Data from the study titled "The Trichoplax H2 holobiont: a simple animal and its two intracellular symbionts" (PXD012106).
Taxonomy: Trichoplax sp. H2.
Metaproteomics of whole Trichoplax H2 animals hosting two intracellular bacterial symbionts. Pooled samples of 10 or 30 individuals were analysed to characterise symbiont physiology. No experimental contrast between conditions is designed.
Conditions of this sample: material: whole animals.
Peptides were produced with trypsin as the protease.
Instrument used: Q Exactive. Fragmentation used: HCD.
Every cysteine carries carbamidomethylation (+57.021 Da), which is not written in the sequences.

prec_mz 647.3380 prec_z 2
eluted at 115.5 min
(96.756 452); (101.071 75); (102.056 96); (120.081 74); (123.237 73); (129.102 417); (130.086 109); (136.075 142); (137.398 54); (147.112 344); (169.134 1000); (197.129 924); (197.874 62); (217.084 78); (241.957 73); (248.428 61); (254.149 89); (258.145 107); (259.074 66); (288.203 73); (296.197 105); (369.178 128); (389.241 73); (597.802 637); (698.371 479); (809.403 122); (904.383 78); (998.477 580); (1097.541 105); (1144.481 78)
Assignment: VPVGDQPPDIEK, 0.99
Mods: none; Chemical formula: C57H92N14O20; Calculated mass: 1292.6612 Da; Precursor mass error: +0.2 ppm; Intensity explained: 80%; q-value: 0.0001; Protein match: dynamin GTPase (TRIADDRAFT_20368, B3RIM2); Residues: 148-159
Fragment annotation: 169.13 is a2, 197.13 is b2, 597.80 is y11++, 998.48 is y9, 698.37 is y6, 129.10 is y1-H2O, 147.11 is y1, 369.18 is int PVGD, 809.40 is y7-NH3, 130.09 is y1-NH3, 258.15 is y2-H2O, 296.20 is b3, 1097.54 is y10, 102.06 is Imm-E, 254.15 is int PVG, 101.07 is Imm-Q, 389.24 is y3